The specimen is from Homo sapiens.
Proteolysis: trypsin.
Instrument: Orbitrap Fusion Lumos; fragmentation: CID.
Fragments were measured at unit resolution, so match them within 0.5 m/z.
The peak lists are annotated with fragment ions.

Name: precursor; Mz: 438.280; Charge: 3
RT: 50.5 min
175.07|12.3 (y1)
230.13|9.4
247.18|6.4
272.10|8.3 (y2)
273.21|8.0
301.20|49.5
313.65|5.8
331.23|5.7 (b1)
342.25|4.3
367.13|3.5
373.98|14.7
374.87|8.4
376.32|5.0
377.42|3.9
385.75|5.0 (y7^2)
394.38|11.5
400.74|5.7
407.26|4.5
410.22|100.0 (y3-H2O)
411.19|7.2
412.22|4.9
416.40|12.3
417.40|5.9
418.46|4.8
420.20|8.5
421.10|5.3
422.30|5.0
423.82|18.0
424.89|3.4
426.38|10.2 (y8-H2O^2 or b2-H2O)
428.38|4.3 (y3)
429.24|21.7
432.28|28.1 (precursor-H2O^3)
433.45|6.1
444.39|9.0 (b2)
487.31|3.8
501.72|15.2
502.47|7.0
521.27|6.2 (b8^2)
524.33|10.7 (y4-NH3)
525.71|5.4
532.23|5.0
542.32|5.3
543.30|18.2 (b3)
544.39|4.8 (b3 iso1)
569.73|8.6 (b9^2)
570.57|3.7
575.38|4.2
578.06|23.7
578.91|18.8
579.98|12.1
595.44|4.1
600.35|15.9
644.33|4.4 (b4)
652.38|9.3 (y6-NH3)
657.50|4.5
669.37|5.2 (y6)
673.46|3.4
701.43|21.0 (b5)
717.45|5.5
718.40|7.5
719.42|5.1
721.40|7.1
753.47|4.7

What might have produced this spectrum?
(tmt)-TLVTGALRPR, probability 99%

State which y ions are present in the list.
y1, y2, y3, y6 and y7.

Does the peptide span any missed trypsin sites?
Count: 0.

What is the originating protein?
RNA polymerase II-associated protein 1 (RPAP1, Q9BWH6), residues 1290 to 1299.